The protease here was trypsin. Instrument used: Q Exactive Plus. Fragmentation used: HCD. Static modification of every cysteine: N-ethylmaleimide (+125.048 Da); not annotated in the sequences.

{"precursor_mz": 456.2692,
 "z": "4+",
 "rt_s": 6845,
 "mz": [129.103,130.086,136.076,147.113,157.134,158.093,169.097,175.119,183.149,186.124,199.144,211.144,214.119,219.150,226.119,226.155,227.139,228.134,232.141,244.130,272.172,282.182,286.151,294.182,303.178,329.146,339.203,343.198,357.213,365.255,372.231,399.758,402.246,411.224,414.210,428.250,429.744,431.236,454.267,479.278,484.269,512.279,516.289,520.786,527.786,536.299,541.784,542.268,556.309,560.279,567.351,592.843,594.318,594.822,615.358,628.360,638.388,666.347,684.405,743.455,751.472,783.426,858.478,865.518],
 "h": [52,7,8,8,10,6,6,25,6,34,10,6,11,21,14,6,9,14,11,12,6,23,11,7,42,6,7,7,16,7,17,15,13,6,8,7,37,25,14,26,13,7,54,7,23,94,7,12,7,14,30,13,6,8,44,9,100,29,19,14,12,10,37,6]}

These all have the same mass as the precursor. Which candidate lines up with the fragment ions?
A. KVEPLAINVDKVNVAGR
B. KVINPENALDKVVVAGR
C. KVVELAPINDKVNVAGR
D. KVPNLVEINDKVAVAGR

Answer: A

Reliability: very strong
Fragment assignments:
| m/z | ion |
|---|---|
| 158.093 | y1-NH3 |
| 175.119 | y1 |
| 186.124 | int. NV-CO |
| 211.144 | b2-NH3 |
| 214.119 | int. NV |
| 228.134 | int. IN |
| 232.141 | y2 |
| 244.130 | int. DK |
| 282.182 | int. PLA |
| 286.151 | y3-NH3 |
| 303.178 | y3 |
| 329.146 | int. NVD |
| 339.203 | b3-H2O |
| 343.198 | int. VDK |
| 357.213 | b3 |
| 372.231 | y7^2 |
| 402.246 | y4 |
| 411.224 | int. EPLA |
| 429.744 | y8^2 |
| 454.267 | b4 |
| 479.278 | y9^2 |
| 516.289 | y5 |
| 527.786 | y10-NH3^2 |
| 536.299 | y10^2 |
| 567.351 | b5 |
| 592.843 | y11^2 |
| 615.358 | y6 |
| 628.360 | y12^2 |
| 638.388 | b6 |
| 743.455 | y7 |
| 751.472 | b7 |
| 858.478 | y8 |
| 865.518 | b8 |